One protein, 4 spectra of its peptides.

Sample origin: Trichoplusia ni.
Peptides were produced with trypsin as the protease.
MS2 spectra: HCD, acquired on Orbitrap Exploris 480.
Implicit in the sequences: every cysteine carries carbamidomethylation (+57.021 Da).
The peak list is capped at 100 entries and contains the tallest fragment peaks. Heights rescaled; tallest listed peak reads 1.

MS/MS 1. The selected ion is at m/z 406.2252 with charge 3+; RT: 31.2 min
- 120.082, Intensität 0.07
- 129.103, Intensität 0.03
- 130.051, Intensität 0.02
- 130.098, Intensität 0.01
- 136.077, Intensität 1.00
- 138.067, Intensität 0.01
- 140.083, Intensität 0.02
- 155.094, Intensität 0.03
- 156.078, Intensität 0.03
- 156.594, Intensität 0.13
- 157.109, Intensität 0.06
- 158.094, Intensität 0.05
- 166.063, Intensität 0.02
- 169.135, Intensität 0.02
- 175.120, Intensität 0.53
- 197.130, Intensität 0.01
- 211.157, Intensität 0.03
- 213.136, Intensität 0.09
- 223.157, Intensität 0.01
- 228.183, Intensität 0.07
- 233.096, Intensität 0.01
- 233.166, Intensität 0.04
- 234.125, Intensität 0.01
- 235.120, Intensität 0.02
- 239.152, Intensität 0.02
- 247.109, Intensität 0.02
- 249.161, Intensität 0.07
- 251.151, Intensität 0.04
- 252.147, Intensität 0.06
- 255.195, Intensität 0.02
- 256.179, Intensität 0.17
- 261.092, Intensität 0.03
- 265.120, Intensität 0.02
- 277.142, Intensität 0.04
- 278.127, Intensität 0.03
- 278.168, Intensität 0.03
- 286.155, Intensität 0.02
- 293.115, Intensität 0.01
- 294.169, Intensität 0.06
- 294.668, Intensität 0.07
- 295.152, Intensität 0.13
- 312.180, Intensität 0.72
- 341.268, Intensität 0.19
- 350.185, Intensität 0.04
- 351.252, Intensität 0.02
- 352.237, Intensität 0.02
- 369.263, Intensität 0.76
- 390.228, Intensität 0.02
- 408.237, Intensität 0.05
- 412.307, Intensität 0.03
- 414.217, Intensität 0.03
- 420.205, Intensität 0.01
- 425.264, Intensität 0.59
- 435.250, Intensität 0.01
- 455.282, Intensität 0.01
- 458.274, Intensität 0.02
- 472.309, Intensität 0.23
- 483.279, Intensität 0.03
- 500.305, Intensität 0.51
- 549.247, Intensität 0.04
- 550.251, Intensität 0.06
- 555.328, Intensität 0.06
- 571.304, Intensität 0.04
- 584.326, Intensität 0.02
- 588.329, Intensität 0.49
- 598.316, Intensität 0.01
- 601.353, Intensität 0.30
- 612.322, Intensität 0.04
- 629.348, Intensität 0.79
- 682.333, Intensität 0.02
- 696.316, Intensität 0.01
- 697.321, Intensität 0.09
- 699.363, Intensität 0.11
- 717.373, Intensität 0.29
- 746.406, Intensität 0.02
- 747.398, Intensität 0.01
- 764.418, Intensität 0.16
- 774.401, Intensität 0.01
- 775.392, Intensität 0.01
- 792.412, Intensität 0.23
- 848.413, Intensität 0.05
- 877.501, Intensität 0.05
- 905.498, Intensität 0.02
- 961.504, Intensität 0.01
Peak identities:
y1 175.120
y2 312.180
y2^2+ 156.594
y3 425.264
y3^2+ 213.136
y4 588.329
y4^2+ 294.668
y5 717.373
y6 848.413
y7 961.504
b2 256.179
b3 369.263
b4 500.305
b5 629.348
b6 792.412
b7 905.498
y1-18 157.109
y1-17 158.094
y2-18 294.169
y2-17 295.152
y3-17 408.237
y4-17 571.304
y4-17^2+ 286.155
y5-18 699.363
y5-18^2+ 350.185
b2-17 239.152
b2-17^2+ 120.082
b3-18 351.252
b3-17 352.237
b4-17 483.279
b5-17 612.322
b6-18 774.401
b6-17 775.392
a2 228.183
a3 341.268
a4 472.309
a5 601.353
a6 764.418
a7 877.501
IH-28 internal 223.157
ME-28 internal 233.096
IH internal 251.151
ME internal 261.092
EY-28 internal 265.120
EY internal 293.115
YIH internal 414.217
Y immonium 136.077
Candidate: RVLMEYIHR, 0.99

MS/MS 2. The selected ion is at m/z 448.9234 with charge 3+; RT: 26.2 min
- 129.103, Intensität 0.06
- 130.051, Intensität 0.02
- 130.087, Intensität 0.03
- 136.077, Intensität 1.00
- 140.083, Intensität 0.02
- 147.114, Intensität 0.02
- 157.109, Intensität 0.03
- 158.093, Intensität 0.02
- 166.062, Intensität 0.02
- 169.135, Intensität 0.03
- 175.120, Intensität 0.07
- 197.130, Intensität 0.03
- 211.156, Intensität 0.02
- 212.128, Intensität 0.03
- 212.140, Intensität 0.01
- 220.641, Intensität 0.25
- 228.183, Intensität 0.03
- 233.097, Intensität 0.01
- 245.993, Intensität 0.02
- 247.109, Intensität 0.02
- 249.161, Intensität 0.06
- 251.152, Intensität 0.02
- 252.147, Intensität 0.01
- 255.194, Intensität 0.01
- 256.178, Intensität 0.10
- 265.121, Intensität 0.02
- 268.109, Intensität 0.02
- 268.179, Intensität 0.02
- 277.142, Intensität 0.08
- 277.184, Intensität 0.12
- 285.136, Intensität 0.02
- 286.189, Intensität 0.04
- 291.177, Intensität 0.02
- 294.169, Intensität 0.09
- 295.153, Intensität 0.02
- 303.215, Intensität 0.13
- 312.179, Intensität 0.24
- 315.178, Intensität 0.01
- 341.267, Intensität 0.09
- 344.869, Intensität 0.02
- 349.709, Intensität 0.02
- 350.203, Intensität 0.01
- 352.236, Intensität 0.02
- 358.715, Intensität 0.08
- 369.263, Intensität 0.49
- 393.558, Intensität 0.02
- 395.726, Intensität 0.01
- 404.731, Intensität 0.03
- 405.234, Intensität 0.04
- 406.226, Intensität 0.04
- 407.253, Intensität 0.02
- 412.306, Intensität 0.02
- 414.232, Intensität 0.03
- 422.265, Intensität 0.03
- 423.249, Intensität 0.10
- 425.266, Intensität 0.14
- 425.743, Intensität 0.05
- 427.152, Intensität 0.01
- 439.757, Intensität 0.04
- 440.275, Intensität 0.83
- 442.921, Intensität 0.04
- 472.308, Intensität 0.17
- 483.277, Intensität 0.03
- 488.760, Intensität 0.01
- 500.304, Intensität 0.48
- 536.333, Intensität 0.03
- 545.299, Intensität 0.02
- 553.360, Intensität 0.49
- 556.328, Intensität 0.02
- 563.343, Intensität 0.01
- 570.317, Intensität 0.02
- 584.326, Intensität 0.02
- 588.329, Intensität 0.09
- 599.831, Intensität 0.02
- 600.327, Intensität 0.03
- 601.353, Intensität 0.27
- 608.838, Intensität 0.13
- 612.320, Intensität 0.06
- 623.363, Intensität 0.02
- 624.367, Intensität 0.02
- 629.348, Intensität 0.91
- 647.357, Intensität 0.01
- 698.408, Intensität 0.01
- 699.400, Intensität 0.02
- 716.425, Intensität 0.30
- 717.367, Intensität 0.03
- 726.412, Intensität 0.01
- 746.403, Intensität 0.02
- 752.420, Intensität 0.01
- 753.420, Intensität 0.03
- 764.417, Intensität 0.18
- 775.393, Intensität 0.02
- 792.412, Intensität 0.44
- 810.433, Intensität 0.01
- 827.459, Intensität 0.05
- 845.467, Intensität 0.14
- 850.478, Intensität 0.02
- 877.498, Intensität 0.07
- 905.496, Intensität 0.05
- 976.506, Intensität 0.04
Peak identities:
y1 147.114
y2 303.215
y3 440.275
y3^2+ 220.641
y4 553.360
y4^2+ 277.184
y5 716.425
y5^2+ 358.715
y6 845.467
y7 976.506
y7^2+ 488.760
y8^2+ 545.299
b2 256.178
b3 369.263
b4 500.304
b5 629.348
b5^2+ 315.178
b6 792.412
b7 905.496
b9^2+ 599.831
y1-18 129.103
y1-17 130.087
y2-17 286.189
y3-18 422.265
y3-17 423.249
y3-17^2+ 212.128
y4-17 536.333
y5-17 699.400
y5-17^2+ 350.203
y6-18 827.459
y6-18^2+ 414.232
b3-17 352.236
b4-17 483.277
b5-17 612.320
b6-17 775.393
a2 228.183
a3 341.267
a4 472.308
a5 601.353
a6 764.417
a7 877.498
precursor-18^3+ 442.921
IH internal 251.152
HR internal 294.169
IHR internal 407.253
YIHR internal 570.317
Y immonium 136.077
Candidate: RVLMEYIHRK, 0.99

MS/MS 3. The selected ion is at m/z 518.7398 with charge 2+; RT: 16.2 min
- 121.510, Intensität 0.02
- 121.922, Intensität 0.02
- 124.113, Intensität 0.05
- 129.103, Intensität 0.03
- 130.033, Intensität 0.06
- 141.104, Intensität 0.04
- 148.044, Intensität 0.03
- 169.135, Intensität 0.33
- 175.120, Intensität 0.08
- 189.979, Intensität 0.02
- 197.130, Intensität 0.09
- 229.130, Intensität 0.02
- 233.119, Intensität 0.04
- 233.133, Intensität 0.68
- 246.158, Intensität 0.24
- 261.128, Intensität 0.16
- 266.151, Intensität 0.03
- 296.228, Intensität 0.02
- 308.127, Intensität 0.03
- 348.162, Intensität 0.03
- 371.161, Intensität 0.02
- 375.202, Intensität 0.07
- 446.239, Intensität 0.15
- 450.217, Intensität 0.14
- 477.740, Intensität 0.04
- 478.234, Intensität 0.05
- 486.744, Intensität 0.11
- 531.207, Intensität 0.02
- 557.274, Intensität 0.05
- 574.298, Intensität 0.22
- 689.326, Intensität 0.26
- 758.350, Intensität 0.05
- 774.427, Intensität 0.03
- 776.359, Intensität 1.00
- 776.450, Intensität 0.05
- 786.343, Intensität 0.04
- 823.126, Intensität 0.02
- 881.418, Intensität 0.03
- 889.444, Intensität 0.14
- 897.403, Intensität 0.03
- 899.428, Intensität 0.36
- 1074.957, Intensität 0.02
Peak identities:
y1 175.120
y2 246.158
y3 375.202
y4 446.239
y5 574.298
y6 689.326
y7 776.359
y8 889.444
b2 261.128
b3 348.162
y2-17 229.130
y5-17 557.274
y7-18 758.350
b2-64 197.130
a2 233.133
precursor-64^2+ 486.744
Candidate: M(ox)LSDQAEAR, 0.99

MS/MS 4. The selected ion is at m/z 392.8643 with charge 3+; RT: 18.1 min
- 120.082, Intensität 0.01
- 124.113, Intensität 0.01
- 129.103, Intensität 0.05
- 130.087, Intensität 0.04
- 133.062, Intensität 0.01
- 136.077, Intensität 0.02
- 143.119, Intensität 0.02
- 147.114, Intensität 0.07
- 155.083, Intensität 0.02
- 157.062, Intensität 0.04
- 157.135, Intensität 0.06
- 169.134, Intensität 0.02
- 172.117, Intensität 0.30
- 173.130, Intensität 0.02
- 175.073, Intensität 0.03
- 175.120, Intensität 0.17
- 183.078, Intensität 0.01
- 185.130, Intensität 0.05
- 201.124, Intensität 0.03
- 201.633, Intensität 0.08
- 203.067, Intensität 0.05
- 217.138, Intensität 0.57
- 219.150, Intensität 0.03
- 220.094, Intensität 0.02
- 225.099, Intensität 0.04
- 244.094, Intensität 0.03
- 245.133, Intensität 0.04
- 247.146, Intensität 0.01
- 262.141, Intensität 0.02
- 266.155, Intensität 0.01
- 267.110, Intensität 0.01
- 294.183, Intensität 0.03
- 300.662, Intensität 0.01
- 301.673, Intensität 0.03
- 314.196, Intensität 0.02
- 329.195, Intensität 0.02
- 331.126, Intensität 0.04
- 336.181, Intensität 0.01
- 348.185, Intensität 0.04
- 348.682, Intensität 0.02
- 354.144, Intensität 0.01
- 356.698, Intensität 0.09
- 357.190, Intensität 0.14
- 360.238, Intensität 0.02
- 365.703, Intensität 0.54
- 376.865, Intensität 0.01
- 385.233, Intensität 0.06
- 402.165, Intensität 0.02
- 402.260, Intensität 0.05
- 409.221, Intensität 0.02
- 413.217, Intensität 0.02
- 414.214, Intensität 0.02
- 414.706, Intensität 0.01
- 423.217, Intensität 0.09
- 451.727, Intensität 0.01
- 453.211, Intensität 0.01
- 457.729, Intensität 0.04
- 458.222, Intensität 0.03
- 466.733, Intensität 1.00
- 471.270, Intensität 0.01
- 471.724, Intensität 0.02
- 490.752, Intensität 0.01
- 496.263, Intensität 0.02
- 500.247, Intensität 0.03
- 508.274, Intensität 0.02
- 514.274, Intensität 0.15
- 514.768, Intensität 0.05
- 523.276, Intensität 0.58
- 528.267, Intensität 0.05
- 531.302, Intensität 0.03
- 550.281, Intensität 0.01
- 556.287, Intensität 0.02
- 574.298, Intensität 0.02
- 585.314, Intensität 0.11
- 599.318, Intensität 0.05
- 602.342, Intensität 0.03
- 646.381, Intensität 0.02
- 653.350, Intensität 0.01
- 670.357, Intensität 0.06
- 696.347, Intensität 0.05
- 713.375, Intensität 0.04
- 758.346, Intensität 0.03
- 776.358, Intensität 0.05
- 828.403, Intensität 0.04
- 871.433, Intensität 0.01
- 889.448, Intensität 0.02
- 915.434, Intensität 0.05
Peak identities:
y1 175.120
y3 402.260
y3^2+ 201.633
y4 531.302
y4^2+ 266.155
y5 602.342
y5^2+ 301.673
y6^2+ 365.703
y7^2+ 423.217
y8^2+ 466.733
y9^2+ 523.276
b2 245.133
y2-17 314.196
y3-17 385.233
y4-17 514.274
y5-17 585.314
y6-17 713.375
y6-18^2+ 356.698
y6-17^2+ 357.190
y7-17 828.403
y7-18^2+ 414.214
y7-17^2+ 414.706
y8-17 915.434
y8-18^2+ 457.729
y8-17^2+ 458.222
a2 217.138
LS-28 internal 173.130
SD-28 internal 175.073
LS internal 201.124
SD internal 203.067
DQ internal 244.094
SDQ internal 331.126
SDQA internal 402.165
Candidate: MLSDQAEARR, 0.99

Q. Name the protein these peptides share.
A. Ribosomal protein L19 (LOC113496638, A0A7E5VTX2).

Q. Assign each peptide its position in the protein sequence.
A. RVLMEYIHR (136-144), RVLMEYIHRK (136-145), MLSDQAEAR (154-162), MLSDQAEARR (154-163).

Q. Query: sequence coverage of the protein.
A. 20/200 residues (10%).